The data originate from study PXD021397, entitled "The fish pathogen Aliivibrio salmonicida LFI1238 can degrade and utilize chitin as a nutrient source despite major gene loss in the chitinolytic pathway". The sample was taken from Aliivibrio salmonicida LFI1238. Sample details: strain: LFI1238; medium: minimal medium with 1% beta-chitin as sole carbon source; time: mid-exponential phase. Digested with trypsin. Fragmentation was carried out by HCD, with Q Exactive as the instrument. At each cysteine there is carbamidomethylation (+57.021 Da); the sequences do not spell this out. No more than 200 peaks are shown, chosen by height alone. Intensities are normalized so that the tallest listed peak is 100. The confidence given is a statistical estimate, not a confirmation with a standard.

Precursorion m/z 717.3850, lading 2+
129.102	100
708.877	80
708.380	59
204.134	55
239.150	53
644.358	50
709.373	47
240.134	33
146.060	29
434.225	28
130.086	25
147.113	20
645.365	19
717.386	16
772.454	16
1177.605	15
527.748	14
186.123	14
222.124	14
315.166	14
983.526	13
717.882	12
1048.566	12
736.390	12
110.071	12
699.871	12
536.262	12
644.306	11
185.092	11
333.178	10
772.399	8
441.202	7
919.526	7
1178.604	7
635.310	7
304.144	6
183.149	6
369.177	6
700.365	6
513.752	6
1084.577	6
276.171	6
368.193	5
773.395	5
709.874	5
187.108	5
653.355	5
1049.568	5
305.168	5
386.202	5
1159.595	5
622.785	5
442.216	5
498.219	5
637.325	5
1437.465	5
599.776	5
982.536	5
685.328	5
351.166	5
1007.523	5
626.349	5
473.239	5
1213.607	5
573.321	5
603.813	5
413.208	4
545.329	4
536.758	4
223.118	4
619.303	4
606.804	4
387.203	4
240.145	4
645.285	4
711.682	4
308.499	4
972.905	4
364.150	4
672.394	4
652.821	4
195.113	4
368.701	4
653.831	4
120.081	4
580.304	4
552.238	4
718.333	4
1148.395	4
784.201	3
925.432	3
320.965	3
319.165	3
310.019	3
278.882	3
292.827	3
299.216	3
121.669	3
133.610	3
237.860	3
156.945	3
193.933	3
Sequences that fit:
1. QKEEFKPITEGK (prob. 99%)
Mods: none; Calculated monoisotopic mass: 1432.7562 Da; Intensity explained: 71%; Source protein: Cysteine--tRNA ligase (cysS, B6EH43); Location: 11-22; Protein's organism: Aliivibrio salmonicida; Order not shown by the fragments: P7-I8
Fragment annotation: 129.102 [y1-H2O], 708.877 [parent-NH3 2+], 708.380 [parent-H2O 2+], 204.134 [y2], 239.150 [b2-H2O], 644.358 [y6], 709.373 [parent-NH3 2+ 13C], 240.134 [b2-NH3], 434.225 [y4], 130.086 [y1-NH3], 147.113 [y1], 645.365 [y6 13C], 717.386 [parent 2+], 772.454 [y7], 1177.605 [y10], 186.123 [y2-H2O], 315.166 [y3-H2O], 983.526 [b8-NH3], 717.882 [parent 2+ 13C], 1048.566 [y9], 644.306 [b5-H2O], 333.178 [y3], 772.399 [b6-H2O], 919.526 [y8], 1178.604 [y10 13C], 369.177 [b3-NH3], 1084.577 [b9-NH3], 276.171 [int(FK)], 368.193 [b3-H2O], 773.395 [b6-H2O 13C], 709.874 [parent-NH3 2+ 13C2], 187.108 [y2-NH3], 653.355 [y11 2+], 1049.568 [y9 13C], 386.202 [b3], 1159.595 [y10-H2O], 498.219 [b4-NH3], 982.536 [b8-H2O], 626.349 [y6-H2O], 1213.607 [b10-NH3], 645.285 [b5-NH3], 120.081 [imm F], 580.304 [y10-H2O 2+]